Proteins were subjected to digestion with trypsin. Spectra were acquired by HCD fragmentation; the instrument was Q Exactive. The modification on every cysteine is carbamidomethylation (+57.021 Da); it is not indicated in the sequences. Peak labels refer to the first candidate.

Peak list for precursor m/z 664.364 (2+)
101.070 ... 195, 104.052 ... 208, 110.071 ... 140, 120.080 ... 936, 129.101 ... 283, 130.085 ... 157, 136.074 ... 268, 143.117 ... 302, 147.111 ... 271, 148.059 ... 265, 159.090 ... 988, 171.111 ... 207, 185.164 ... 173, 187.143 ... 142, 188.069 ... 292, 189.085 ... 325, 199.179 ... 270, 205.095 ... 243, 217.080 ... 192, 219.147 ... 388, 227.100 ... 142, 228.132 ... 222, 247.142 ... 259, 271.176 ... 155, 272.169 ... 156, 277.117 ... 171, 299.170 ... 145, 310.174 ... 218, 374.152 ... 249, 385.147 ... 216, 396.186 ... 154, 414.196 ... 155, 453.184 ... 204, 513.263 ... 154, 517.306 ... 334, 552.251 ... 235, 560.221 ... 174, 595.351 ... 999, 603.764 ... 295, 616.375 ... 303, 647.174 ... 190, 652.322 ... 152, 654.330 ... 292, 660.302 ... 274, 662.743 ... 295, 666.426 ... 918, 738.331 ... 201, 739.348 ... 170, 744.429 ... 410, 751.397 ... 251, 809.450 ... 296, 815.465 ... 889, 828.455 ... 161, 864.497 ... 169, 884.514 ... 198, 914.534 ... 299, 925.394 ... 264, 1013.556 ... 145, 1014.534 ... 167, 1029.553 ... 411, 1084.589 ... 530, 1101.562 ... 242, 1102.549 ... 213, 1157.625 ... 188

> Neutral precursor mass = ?
Computed: 1326.713 Da. Method: (m/z − 1.00728) × 2.

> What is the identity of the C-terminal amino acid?
Arginine (R)

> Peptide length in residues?
It has 14 residues.

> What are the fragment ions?
517.31 [y5], 616.38 [y6], 744.43 [y7], 815.47 [y8], 914.53 [y9], 1029.55 [y10], 1157.63 [y12], 171.11 [b2], 228.13 [b3], 299.17 [b4], 414.20 [b5], 513.26 [b6], 271.18 [y2-NH3], 396.19 [b5-H2O], 143.12 [a2], 101.07 [immonium Q]

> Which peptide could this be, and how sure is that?
GLGADVAQVTGALR, probability 99%

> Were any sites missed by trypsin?
Zero.

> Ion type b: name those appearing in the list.
b2, b3, b4, b5 and b6.

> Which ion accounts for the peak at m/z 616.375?
The m/z 616.375 peak is y6, meaning the last 6 residues (VTGALR), charge 1+.